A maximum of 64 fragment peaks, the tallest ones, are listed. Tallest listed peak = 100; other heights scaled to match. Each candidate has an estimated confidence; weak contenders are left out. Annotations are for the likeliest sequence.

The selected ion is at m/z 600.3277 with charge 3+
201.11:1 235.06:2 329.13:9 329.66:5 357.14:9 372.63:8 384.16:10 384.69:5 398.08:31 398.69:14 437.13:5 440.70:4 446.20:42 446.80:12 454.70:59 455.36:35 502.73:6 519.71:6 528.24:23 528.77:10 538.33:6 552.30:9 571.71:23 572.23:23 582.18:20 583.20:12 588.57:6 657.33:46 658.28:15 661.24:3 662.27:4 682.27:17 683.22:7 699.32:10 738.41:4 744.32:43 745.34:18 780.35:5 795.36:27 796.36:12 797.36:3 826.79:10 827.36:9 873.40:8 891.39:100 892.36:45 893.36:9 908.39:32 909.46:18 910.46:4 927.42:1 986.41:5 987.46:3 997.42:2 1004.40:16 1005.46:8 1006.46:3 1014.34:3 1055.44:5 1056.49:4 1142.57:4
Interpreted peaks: 657.33 -> y6, 744.32 -> y7 +S, 372.63 -> y7^2+, 891.39 -> y8 +F, 446.20 -> y8^2+, 1004.40 -> y9 +L, 502.73 -> y9^2+, 357.14 -> b3 +DLK, 682.27 -> b6 +PNN, 795.36 -> b7 +L, 398.08 -> b7^2+, 908.39 -> b8 +L, 454.70 -> b8^2+, 1055.44 -> b9 +F, 528.24 -> b9^2+, 1142.57 -> b10 +S, 571.71 -> b10^2+, 826.79 -> b15^2+, 873.40 -> y8-H2O, 201.11 -> a2, 329.13 -> a3 or y6^2+, 658.28 -> y6 isotope, 683.22 -> b6 isotope, 745.34 -> y7 isotope, 796.36 -> b7 isotope, 892.36 -> y8 isotope, 909.46 -> b8 isotope, 1005.46 -> y9 isotope, 1056.49 -> b9 isotope
Putative IDs: {"DLKPNNLLFSPDGQIK": "firm"}
PTMs: none | Elemental formula: C81H131N21O25 | Mass error: -0.7 ppm | Explained intensity: 72% | Bond coverage: 7 of 15 | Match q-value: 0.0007 | Stretches of unproven order: D1-K3, P4-N6, P11-I15

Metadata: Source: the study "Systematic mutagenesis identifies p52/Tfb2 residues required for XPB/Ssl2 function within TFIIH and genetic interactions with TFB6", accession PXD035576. The biological material was derived from Saccharomyces cerevisiae. Conditions of this sample: material: Rad3-protein A immunoprecipitate (TFIIH) from whole-cell extract; medium: CSM minus leucine; extract: IgG pull-down, TEV elution, trypsin digest. Digestion was done with trypsin. The data come from Orbitrap Eclipse. Fragments were measured at unit resolution, so match them within 0.5 m/z.